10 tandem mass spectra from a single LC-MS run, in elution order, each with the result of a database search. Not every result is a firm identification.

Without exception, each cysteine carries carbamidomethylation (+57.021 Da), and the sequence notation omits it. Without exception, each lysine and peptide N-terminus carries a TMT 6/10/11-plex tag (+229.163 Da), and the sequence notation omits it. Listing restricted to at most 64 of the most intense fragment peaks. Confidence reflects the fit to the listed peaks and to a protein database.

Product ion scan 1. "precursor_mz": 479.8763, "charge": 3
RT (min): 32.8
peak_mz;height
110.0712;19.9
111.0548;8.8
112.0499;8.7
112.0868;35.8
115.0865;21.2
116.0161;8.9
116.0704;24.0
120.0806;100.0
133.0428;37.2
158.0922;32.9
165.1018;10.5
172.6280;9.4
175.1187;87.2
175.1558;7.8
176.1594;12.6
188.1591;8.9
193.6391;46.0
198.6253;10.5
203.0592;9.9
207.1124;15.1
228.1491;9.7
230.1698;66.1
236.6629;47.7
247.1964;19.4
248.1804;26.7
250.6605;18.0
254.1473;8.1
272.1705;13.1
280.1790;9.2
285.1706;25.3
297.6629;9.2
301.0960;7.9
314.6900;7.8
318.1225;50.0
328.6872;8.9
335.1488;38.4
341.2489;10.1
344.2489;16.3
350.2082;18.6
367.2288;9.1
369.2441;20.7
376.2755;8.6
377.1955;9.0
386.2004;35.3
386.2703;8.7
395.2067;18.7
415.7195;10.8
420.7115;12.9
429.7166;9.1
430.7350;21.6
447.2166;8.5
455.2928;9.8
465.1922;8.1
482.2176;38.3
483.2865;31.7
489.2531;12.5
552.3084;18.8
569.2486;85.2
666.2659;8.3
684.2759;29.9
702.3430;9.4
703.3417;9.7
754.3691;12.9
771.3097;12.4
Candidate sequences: {"RNS(ph)SDSFCR": "98%"}
Chemical formula: C51[13C]4H90N18[15N]O22PS; From protein: Tetratricopeptide repeat protein 14 (TTC14, Q96N46); Order not shown by the fragments: none
Ion assignments: 120.08 is immonium F, 175.12 is y1, 569.25 is y4, 230.17 is tag ion, 318.12 is y2-NH3, 193.64 is b1^2+, 335.15 is y2, 482.22 is y3, 133.04 is immonium C(cam), 112.09 is immonium R-NH3, 386.20 is b5-H3PO4^2+, 158.09 is y1-NH3, 483.29 is b2-NH3, 684.28 is y5, 285.17 is b3-H3PO4^2+, 250.66 is b2^2+, 771.31 is y6, 429.72 is b6-H3PO4^2+, 328.69 is b4-H3PO4^2+, 386.27 is b1, 447.22 is parent-H3PO4^3+, 666.27 is y5-H2O, 465.19 is y3-NH3

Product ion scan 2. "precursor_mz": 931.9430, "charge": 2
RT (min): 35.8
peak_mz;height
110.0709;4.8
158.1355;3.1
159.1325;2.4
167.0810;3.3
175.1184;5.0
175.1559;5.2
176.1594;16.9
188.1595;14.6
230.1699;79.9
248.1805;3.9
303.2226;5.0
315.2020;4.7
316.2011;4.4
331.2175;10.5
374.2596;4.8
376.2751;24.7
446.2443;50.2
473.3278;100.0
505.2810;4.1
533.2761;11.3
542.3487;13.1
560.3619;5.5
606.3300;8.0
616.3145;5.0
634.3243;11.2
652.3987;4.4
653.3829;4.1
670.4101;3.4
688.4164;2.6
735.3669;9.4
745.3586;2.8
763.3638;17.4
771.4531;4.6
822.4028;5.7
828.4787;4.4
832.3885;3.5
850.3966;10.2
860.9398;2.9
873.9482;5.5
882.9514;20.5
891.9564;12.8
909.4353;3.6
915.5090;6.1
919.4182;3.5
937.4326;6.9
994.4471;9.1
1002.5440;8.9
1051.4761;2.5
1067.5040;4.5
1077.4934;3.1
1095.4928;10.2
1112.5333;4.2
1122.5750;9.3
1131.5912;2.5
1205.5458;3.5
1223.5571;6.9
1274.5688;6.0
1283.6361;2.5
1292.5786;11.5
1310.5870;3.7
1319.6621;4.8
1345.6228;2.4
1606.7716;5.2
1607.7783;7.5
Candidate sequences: {"TDSTESSGTQS(ph)PK": "95%", "TDSTESSGT(ph)QSPK": "5%"}
These differ only in where the modification sits.
Chemical formula: C67[13C]8H126N17[15N]2O33P; From protein: Adenomatous polyposis coli protein (APC, P25054); Order not shown by the fragments: none
Ion assignments (top candidate): 473.33 is y2, 230.17 is tag ion, 446.24 is b2, 376.28 is y1, 882.95 is parent-H3PO4^2+, 763.36 is b5, 542.35 is y3-H3PO4, 1292.58 is b11-H3PO4, 533.28 is b3, 634.32 is b4, 331.22 is b1, 1095.49 is b9, 850.40 is b6, 735.37 is a5, 994.45 is b8, 1002.54 is y8-H3PO4, 606.33 is a4, 937.43 is b7, 1223.56 is b10, 915.51 is y7-H3PO4, 822.40 is a6, 303.22 is a1, 616.31 is b4-H2O, 1319.66 is y11-H3PO4, 771.45 is y5-H3PO4, 1067.50 is a9, 828.48 is y6-H3PO4, 505.28 is a3, 909.44 is y6-NH3, 919.42 is b7-H2O, 832.39 is b6-H2O, 1205.55 is b10-H2O, 670.41 is y4-H3PO4, 1077.49 is b9-H2O, 745.36 is b5-H2O, 1131.59 is y9-H3PO4

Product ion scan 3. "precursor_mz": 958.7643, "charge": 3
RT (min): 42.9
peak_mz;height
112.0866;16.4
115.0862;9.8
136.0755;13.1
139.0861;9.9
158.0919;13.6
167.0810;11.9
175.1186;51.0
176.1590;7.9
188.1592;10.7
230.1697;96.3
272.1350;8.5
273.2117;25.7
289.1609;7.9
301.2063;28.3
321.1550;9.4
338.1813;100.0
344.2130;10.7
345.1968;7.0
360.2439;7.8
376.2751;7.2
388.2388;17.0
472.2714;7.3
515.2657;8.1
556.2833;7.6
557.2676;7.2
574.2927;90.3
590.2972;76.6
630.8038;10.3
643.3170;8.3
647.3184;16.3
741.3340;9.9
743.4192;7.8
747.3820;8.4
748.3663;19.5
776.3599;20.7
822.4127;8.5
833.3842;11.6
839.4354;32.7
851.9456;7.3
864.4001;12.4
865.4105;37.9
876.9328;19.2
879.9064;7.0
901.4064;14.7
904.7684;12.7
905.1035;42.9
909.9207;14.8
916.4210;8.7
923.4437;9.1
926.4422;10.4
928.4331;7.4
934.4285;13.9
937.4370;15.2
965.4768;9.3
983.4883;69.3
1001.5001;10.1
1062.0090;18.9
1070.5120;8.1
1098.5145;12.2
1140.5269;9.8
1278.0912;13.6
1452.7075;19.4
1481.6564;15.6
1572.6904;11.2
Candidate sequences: {"ASSDGEGTM(ox)SRPASVDGSPVS(ph)PSTNR": "95%"}
Chemical formula: C108[13C]4H186N34[15N]O49PS; From protein: Insulin receptor substrate 1 (IRS1, P35568); Order not shown by the fragments: S3-D4, M9-S21, P22-T24
Ion assignments: 230.17 is tag ion, 574.29 is y5, 590.30 is b4, 983.49 is y10-H3PO4, 175.12 is y1, 839.44 is y8-H3PO4, 301.21 is b1, 273.21 is a1, 776.36 is b6, 748.37 is a6, 1452.71 is y15-H3PO4, 388.24 is b2, 112.09 is immonium R-NH3, 647.32 is b5, 934.43 is b8, 158.09 is y1-NH3, 1098.51 is y11-H3PO4, 833.38 is b7, 916.42 is b8-H2O, 272.14 is y2-NH3, 643.32 is y6-H3PO4, 289.16 is y2, 360.24 is a2, 556.28 is y5-H2O, 557.27 is y5-NH3

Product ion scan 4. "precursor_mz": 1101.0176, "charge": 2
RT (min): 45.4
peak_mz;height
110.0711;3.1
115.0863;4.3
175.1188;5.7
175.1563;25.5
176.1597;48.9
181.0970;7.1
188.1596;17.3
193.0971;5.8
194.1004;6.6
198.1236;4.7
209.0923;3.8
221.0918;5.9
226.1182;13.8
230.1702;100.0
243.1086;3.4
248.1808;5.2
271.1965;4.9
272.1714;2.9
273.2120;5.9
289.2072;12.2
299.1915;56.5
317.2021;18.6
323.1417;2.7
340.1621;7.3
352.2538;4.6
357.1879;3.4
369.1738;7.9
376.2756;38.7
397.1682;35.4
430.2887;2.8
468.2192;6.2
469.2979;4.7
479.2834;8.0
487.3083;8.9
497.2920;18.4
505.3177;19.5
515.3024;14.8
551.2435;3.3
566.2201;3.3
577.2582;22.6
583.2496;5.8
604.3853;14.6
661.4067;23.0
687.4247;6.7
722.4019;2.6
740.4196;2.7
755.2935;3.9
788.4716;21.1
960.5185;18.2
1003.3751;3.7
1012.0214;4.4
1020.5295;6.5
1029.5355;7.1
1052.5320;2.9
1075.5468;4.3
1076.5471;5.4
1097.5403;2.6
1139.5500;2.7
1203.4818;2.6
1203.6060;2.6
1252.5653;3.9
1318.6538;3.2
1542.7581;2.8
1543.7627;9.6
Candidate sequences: {"SPTPQNQDGDT(ph)M(ox)VEK": "50%", "S(ph)PTPQNQDGDTM(ox)VEK": "45%"}
These differ only in where the modification sits.
From protein: Protein Aster-B (GRAMD1B, Q3KR37)
Ion assignments (top candidate): 230.17 is tag ion, 376.28 is y1, 505.32 is y2, 317.20 is b1, 497.29 is b3-H2O, 515.30 is b3, 604.39 is y3, 289.21 is a1, 487.31 is a3, 340.16 is internal PQN, 687.42 is y4-CH4SO, 468.22 is internal PQNQ, 583.25 is internal PQNQD, 1252.57 is b10-NH3, 740.42 is b5, 722.40 is b5-H2O, 1097.54 is b8

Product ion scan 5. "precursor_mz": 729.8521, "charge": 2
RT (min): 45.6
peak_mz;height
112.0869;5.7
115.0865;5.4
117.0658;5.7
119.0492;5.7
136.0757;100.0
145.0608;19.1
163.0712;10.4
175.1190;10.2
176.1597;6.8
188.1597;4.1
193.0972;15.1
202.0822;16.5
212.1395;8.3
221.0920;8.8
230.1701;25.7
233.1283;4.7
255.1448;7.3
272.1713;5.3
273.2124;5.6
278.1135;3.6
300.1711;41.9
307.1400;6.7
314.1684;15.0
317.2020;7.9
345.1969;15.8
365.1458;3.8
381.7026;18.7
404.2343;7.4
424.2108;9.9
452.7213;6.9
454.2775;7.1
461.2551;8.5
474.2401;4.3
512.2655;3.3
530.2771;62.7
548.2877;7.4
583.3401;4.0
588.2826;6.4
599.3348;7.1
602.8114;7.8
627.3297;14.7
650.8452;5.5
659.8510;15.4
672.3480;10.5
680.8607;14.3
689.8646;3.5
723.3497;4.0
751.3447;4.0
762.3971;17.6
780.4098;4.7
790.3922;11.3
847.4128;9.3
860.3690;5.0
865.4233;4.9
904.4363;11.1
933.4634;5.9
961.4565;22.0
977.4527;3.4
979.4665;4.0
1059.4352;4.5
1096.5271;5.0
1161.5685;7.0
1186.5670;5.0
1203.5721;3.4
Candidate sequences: {"DENYRS(ph)LPR": "99%"}
Chemical formula: C56[13C]4H97N17[15N]O22P; From protein: Partitioning defective 3 homolog (PARD3, Q8TEW0); Order not shown by the fragments: R5-L7
Ion assignments: 136.08 is immonium Y, 230.17 is tag ion, 345.20 is b1, 680.86 is parent-H3PO4^2+, 175.12 is y1, 317.20 is a1, 255.14 is y2-NH3, 454.28 is y4-H3PO4, 588.28 is b3, 112.09 is immonium R-NH3, 272.17 is y2, 474.24 is b2, 723.35 is a4, 751.34 is b4

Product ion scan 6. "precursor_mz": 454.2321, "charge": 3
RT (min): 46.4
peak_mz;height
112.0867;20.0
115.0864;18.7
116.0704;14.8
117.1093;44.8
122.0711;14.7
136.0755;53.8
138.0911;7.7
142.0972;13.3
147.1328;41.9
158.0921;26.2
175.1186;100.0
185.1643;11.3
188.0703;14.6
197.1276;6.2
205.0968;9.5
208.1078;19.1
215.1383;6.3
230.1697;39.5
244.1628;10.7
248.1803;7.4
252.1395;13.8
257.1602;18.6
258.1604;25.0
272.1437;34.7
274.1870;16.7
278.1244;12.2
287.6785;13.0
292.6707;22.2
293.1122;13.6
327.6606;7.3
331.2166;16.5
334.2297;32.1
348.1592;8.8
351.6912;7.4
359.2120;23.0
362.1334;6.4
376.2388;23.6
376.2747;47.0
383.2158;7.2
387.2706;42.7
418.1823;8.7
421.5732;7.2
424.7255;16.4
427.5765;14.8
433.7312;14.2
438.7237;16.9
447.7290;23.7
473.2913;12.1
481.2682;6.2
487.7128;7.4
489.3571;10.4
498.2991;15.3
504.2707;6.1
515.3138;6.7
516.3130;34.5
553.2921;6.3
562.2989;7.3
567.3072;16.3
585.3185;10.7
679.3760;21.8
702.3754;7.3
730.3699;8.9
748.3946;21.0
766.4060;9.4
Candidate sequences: {"ERS(ph)YELVR": "99%"}
Chemical formula: C53[13C]4H95N15[15N]O20P; From protein: Lysine-specific demethylase 5B (KDM5B, Q9UGL1); Order not shown by the fragments: none
Ion assignments: 175.12 is y1, 136.08 is immonium Y, 387.27 is y3, 230.17 is tag ion, 516.31 is y4, 158.09 is y1-NH3, 258.16 is b2^2+, 359.21 is b1, 292.67 is b3-H3PO4^2+, 679.38 is y5, 748.39 is y6-H3PO4, 112.09 is immonium R-NH3, 257.16 is y2-NH3, 438.72 is b5-H3PO4^2+, 274.19 is y2, 331.22 is a1, 498.30 is y4-H2O, 293.11 is internal YE, 487.71 is b5^2+, 421.57 is parent-H3PO4^3+, 515.31 is b2

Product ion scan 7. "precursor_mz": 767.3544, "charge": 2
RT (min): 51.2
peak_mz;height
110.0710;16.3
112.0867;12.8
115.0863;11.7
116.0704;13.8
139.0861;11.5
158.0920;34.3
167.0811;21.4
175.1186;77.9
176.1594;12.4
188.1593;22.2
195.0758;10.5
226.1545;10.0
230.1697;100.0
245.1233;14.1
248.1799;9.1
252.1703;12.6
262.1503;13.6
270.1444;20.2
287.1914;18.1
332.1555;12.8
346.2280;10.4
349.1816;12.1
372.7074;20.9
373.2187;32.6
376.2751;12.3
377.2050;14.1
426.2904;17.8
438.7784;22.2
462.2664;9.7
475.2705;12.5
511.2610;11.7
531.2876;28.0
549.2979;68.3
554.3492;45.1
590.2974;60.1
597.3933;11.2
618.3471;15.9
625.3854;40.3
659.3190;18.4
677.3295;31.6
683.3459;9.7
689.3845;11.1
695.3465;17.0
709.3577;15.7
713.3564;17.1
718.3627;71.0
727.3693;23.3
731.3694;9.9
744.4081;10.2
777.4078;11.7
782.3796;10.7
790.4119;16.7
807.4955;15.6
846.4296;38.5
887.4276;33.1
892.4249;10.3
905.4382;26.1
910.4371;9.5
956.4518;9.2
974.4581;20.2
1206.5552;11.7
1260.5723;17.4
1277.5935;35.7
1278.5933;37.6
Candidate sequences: {"GSTDSLDS(ph)LSSR": "80%", "GSTDS(ph)LDSLSSR": "20%"}
These differ only in where the modification sits.
From protein: Neurabin-1 (PPP1R9A, Q9ULJ8)
Ion assignments (top candidate): 230.17 is tag ion, 175.12 is y1, 718.36 is parent-H3PO4^2+, 590.30 is b4, 846.43 is y8-H3PO4, 158.09 is y1-NH3, 887.43 is b7-H2O, 677.33 is b5, 531.29 is y5-H3PO4, 905.44 is b7, 974.46 is b8-H3PO4, 659.32 is b5-H2O, 287.19 is b1, 790.41 is b6, 245.12 is y2-NH3, 262.15 is y2, 332.16 is y3-NH3, 112.09 is immonium R-NH3, 475.27 is b3, 349.18 is y3, 346.23 is a2, 462.27 is y4

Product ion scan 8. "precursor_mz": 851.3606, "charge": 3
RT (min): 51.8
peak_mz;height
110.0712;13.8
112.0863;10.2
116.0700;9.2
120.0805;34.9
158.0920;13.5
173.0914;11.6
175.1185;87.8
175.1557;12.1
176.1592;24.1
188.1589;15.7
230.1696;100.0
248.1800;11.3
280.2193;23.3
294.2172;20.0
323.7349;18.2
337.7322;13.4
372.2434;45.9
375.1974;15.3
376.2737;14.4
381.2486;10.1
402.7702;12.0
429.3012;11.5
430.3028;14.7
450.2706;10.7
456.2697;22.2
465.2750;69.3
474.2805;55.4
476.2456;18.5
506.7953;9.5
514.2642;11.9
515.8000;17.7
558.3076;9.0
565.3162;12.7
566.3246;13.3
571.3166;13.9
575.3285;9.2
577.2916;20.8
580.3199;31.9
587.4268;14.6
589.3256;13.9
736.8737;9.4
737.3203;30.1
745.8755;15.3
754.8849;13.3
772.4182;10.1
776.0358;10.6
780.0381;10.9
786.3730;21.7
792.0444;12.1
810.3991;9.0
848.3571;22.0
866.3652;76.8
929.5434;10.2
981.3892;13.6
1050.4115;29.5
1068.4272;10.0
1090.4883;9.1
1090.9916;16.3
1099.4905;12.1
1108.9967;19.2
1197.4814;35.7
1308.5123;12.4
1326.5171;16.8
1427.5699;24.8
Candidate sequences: {"KSS(ph)ADTEFS(ph)DECTTAER": "95%"}
Chemical formula: C92[13C]8H162N24[15N]2O45P2S; From protein: 3'-5' RNA helicase YTHDC2 (YTHDC2, Q9H6S0); Order not shown by the fragments: S3-D5, T6-S9, A15-E16
Ion assignments: 230.17 is tag ion, 175.12 is y1, 866.37 is y7, 465.28 is b5-H3PO4^2+, 372.24 is b3-H3PO4^2+, 1197.48 is y10-H3PO4, 120.08 is immonium F, 580.32 is b7-H3PO4^2+, 737.32 is y6, 1050.41 is y9-H3PO4, 1427.57 is y12-H3PO4, 848.36 is y7-H2O, 577.29 is y5, 294.22 is b1^2+, 476.25 is y4, 515.80 is b6-H3PO4^2+, 1326.52 is y11-H3PO4, 375.20 is y3, 587.43 is b1, 981.39 is y8, 158.09 is y1-NH3, 337.73 is b2^2+, 514.26 is b5^2+, 173.09 is internal TA, 112.09 is immonium R-NH3, 929.54 is b5-H3PO4

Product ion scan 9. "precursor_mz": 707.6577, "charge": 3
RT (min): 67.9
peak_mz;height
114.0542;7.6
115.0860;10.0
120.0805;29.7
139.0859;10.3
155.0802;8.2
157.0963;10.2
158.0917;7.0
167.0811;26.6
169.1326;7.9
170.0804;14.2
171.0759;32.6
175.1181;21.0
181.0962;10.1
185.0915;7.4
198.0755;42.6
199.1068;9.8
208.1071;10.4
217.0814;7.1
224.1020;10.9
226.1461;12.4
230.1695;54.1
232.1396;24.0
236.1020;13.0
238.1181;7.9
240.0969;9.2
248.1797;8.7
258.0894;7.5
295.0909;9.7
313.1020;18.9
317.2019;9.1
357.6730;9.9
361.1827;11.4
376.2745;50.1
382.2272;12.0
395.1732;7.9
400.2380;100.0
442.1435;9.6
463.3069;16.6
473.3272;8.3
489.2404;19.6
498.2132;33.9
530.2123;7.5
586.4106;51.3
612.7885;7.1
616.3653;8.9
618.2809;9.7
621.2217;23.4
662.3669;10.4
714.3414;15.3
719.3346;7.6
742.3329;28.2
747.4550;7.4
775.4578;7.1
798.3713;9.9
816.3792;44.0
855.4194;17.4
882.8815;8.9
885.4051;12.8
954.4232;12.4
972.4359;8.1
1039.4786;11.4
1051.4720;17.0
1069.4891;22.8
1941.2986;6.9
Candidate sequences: {"ST(ph)PFIVPSS(ph)PTEQEGR": "95%", "ST(ph)PFIVPS(ph)SPTEQEGR": "5%"}
These differ only in where the modification sits.
Chemical formula: C83[13C]4H140N21[15N]O35P2; From protein: TP53-binding protein 1 (TP53BP1, Q12888); Order not shown by the fragments: P3-F4, V6-S9
Ion assignments (top candidate): 400.24 is b2-H3PO4, 230.17 is tag ion, 816.38 is y7, 498.21 is b2, 120.08 is immonium F, 742.33 is b4, 232.14 is y2, 1069.49 is y10-H3PO4, 175.12 is y1, 489.24 is y4, 855.42 is b5, 714.34 is a4, 885.41 is y8-H3PO4, 361.18 is y3, 181.10 is y3^2+, 798.37 is y7-H2O, 618.28 is y5, 317.20 is b1, 972.44 is y9-H3PO4, 719.33 is y6, 158.09 is y1-NH3

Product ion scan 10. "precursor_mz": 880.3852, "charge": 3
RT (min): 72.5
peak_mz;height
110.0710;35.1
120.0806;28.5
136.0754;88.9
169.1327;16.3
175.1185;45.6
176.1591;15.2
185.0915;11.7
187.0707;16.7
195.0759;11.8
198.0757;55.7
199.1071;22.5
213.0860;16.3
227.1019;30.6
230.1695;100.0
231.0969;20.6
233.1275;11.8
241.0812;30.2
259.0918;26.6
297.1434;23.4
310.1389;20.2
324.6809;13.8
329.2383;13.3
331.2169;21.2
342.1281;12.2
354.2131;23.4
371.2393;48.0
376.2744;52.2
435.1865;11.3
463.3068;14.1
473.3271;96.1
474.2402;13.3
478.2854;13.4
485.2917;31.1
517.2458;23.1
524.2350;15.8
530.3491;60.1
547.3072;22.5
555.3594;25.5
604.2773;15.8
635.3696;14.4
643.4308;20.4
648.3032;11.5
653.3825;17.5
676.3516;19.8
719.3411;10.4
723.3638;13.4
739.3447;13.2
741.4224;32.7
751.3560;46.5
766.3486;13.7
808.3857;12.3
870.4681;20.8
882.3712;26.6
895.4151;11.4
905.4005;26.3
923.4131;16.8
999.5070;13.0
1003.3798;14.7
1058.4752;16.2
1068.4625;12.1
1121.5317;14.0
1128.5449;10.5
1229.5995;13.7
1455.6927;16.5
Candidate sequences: {"TFS(ph)ECSYPETEEEGEALPVR": "95%"}
Chemical formula: C107[13C]4H169N25[15N]O44PS; From protein: DENN domain-containing protein 2B (DENND2B, P78524); Order not shown by the fragments: S3-Y7, P8-E9, G14-E15, A16-L17, P18-V19
Ion assignments: 230.17 is tag ion, 136.08 is immonium Y, 371.24 is y3, 175.12 is y1, 741.42 is y7, 120.08 is immonium F, 555.36 is y5, 354.21 is y3-NH3, 547.31 is b3-H3PO4, 331.22 is b1, 870.47 is y8, 676.35 is b4-H3PO4, 923.41 is b6-H3PO4, 1455.69 is y13, 1003.38 is b6-H2O, 1229.60 is y11, 478.29 is b2, 999.51 is y9, 1128.54 is y10, 719.34 is y13-H2O^2+

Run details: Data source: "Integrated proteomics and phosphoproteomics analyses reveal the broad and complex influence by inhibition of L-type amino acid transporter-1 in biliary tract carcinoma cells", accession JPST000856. Origin (species): Homo sapiens. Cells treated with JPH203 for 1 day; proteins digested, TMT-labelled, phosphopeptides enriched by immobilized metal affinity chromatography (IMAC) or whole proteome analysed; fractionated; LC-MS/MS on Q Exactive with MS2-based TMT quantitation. Sample details: strain: KKU-100; material: biliary tract cancer cells; extract: IMAC phosphopeptide enrichment. The protease here was trypsin. Analysis was carried out on Q Exactive.